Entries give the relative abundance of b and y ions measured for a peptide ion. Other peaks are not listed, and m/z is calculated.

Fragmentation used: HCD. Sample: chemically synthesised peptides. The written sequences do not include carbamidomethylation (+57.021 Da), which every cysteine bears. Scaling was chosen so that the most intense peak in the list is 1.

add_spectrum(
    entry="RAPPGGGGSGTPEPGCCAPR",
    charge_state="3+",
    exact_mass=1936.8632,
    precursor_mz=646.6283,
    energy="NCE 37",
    data={175.119: (0.020, "y1"), 228.146: (0.080, "b2"), 240.140: (0.010, "b5^2"), 268.651: (0.050, "b6^2"), 272.172: (0.080, "y2"), 297.161: (0.070, "b7^2"), 325.198: (0.030, "b3"), 325.672: (0.030, "b8^2"), 332.139: (0.020, "y5^2"), 343.209: (0.040, "y3"), 369.188: (0.020, "b9^2"), 397.699: (0.010, "b10^2"), 409.176: (0.520, "y7^2"), 448.223: (0.040, "b11^2"), 479.272: (0.040, "b5"), 503.239: (0.080, "y4"), 522.224: (0.030, "y9^2"), 536.294: (0.050, "b6"), 593.315: (0.060, "b7"), 650.337: (0.140, "b8"), 663.270: (0.080, "y5"), 720.292: (0.220, "y6"), 737.369: (0.100, "b9"), 794.390: (0.170, "b10"), 817.344: (1.000, "y7"), 895.438: (0.230, "b11"), 946.387: (0.070, "y8"), 1043.440: (0.420, "y9"), 1121.533: (0.070, "b13")}
)

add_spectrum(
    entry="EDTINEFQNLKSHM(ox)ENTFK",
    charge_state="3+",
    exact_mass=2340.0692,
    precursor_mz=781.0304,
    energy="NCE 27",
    data={147.113: (0.037, "y1"), 245.077: (0.085, "b2"), 346.124: (0.183, "b3"), 625.814: (0.024, "y10^2"), 666.825: (0.024, "b11^2"), 682.835: (0.085, "y11^2"), 746.864: (0.085, "y12^2"), 785.350: (0.061, "y6"), 820.398: (0.317, "y13^2"), 884.920: (0.293, "y14^2"), 941.941: (1.000, "y15^2"), 998.483: (0.159, "y16^2"), 1009.441: (0.085, "y8"), 1049.007: (0.134, "y17^2"), 1137.536: (0.024, "y9")}
)

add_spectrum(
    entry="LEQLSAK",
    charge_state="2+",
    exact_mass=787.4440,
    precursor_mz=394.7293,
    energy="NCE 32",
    data={147.113: (0.990, "y1"), 218.150: (0.470, "y2"), 243.134: (0.310, "b2"), 305.182: (0.640, "y3"), 371.193: (0.070, "b3"), 418.266: (0.290, "y4"), 546.325: (0.650, "y5"), 675.367: (1.000, "y6")}
)

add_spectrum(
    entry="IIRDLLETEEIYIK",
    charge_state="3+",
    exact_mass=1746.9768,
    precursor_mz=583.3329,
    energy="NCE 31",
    data={147.113: (0.290, "y1"), 227.175: (0.060, "b2"), 249.655: (0.080, "b4^2"), 260.197: (0.180, "y2"), 306.197: (0.080, "b5^2"), 362.739: (0.020, "b6^2"), 383.277: (0.030, "b3"), 423.260: (0.370, "y3"), 427.261: (0.040, "b7^2"), 448.242: (0.090, "y7^2"), 477.785: (0.040, "b8^2"), 498.303: (0.280, "b4"), 536.344: (0.260, "y4"), 611.388: (1.000, "b5"), 665.387: (0.470, "y5"), 724.472: (0.690, "b6"), 761.412: (0.150, "y12^2"), 794.429: (0.390, "y6"), 817.954: (0.100, "y13^2"), 853.514: (0.490, "b7"), 895.477: (0.600, "y7"), 954.562: (0.090, "b8"), 1024.520: (0.290, "y8"), 1083.604: (0.030, "b9"), 1212.647: (0.070, "b10")}
)

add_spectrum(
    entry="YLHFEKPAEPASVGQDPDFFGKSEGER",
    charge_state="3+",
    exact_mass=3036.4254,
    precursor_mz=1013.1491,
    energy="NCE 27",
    data={175.119: (0.190, "y1"), 361.183: (0.095, "y3"), 414.214: (0.524, "b3"), 528.759: (0.190, "y9^2"), 561.282: (0.143, "b4"), 577.258: (0.238, "y5"), 586.273: (0.048, "y10^2"), 634.799: (1.000, "y11^2"), 685.841: (0.143, "b12^2"), 690.325: (0.333, "b5"), 705.353: (0.095, "y6"), 762.374: (0.190, "y7"), 784.852: (0.190, "y14^2"), 818.420: (0.143, "b6"), 834.387: (0.095, "y15^2"), 877.903: (0.095, "y16^2"), 885.428: (0.143, "b16^2"), 909.442: (0.143, "y8"), 961.948: (0.286, "y18^2"), 986.509: (0.048, "b8"), 991.468: (0.095, "b18^2"), 1056.511: (0.190, "y9"), 1061.987: (0.048, "y20^2"), 1065.002: (0.095, "b19^2"), 1110.514: (0.333, "y21^2"), 1115.552: (0.286, "b9"), 1171.538: (0.095, "y10"), 1174.561: (0.143, "y22^2"), 1239.083: (0.143, "y23^2"), 1268.591: (0.762, "y11"), 1283.642: (0.095, "b11"), 1312.617: (0.190, "y24^2"), 1383.618: (0.190, "y12"), 1526.764: (0.048, "b14"), 1568.698: (0.190, "y14"), 1769.849: (0.095, "b16")}
)